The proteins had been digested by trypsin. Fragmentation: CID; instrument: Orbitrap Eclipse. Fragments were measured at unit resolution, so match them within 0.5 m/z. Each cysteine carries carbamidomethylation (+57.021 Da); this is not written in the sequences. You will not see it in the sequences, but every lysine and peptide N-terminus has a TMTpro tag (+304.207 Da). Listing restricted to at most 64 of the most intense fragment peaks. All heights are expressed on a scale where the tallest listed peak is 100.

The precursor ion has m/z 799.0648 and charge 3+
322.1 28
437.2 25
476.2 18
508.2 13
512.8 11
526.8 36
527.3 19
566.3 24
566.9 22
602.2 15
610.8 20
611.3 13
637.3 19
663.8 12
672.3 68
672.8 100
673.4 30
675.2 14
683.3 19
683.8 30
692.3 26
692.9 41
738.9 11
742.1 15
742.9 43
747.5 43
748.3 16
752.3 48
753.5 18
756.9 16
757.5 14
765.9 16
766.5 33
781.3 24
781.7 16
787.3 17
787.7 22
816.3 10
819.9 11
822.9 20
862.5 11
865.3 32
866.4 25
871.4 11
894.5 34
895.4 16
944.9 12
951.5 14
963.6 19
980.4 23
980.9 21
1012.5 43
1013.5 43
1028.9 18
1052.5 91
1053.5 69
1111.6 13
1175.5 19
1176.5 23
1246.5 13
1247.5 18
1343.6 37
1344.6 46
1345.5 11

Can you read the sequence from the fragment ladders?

Given a precursor m/z of 799.0648 and a charge of 3+, the neutral mass equals 2394.173 Da.

y series | from C-terminus | start H2O + H+ (19.018):
y2 322.1: +303.1 = maybe F + R, or M(+15.99) + R; order not shown
y3 437.2: +115.1 = D
y4 508.2: +71.0 = A
y5 637.3: +129.1 = E
y6 752.3: +115.0 = D
y7 865.3: +113.0 = L/I
y8 1012.5: +147.2 = F
y9 1175.5: +163.0 = Y
y10 1246.5: +71.0 = A
y11 1343.6: +97.1 = P
MH+ minus the last y ion: 1051.6 = an unassigned stretch

Reading from the N-terminal end, the b series starts at a proton (1.007):
b? 747.5: +746.5 = an unassigned stretch
b? 894.5: +147.0 = F
b? 951.5: +57.0 = G
b? 1052.5: +101.0 = T

That gives {746.5}FGTPAYFLDEAD{303.1}; these steps do not settle the rest. L = Leu or Ile.

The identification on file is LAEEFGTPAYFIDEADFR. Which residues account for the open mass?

746.5 = (tmtpro)-LAEE (calculated 746.414)
303.1 = FR (calculated 303.170)
Total: 2394.170 Da calculated, 2394.173 Da from the precursor.

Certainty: very high
Fragment assignments:
  322.1 y2
  437.2 y3
  508.2 y4
  526.8 b7 2+
  610.8 b9 2+
  637.3 y5
  672.8 y11 2+
  683.3 b10-H2O 2+
  692.3 b10 2+
  747.5 b4
  748.3 b4 M+1
  752.3 y6
  753.5 y6 M+1
  756.9 b11-H2O 2+
  765.9 b11 2+
  865.3 y7
  894.5 b5
  895.4 b5 M+1
  944.9 b14 2+ or y16-H2O 2+
  951.5 b6
  980.4 b15 2+ or y17-H2O 2+
  1012.5 y8
  1052.5 b7
  1053.5 b7 M+1
  1175.5 y9
  1246.5 y10
  1343.6 y11